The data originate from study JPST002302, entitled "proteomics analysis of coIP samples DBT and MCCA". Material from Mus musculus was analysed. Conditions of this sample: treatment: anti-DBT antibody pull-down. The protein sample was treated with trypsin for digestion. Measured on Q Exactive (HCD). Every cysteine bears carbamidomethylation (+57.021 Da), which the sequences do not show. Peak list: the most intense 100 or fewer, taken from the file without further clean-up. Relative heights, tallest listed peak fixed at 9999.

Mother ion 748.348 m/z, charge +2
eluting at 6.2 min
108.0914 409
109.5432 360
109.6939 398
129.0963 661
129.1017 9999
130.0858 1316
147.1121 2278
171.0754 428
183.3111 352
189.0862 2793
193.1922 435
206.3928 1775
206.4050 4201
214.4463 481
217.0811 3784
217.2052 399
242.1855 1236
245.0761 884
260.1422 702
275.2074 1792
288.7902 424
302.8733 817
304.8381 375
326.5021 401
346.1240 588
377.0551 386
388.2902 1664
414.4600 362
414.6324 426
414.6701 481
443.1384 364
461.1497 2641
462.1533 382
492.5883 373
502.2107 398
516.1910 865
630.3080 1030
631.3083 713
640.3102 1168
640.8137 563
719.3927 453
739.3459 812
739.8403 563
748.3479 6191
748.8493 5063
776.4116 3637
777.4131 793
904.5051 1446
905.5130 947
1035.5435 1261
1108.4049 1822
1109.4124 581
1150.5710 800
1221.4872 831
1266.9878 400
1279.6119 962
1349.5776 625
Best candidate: SEEDMKGSEDLKK (very high, 99%)
Elemental formula: C60H102N16O26S; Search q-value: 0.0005; Protein's organism: Mus musculus
Assignments: 129.1017: y1-H2O, 130.0858: y1-NH3, 147.1121: y1, 189.0862: a2, 217.0811: b2, 242.1855: internal-LK, 245.0761: internal-ED, 260.1422: internal-MK, 275.2074: y2, 346.1240: b3, 388.2902: y3, 443.1384: b4-H2O, 461.1497: b4, 462.1533: b4 isotope, 640.3102: y11 2+, 640.8137: y11 2+ isotope, 719.3927: y6, 739.3459: precursor-H2O 2+, 748.3479: precursor 2+, 748.8493: precursor 2+ isotope, 776.4116: y7, 777.4131: y7 isotope, 904.5051: y8, 905.5130: y8 isotope, 1035.5435: y9, 1108.4049: b10, 1109.4124: b10 isotope, 1150.5710: y10, 1221.4872: b11, 1279.6119: y11, 1349.5776: b12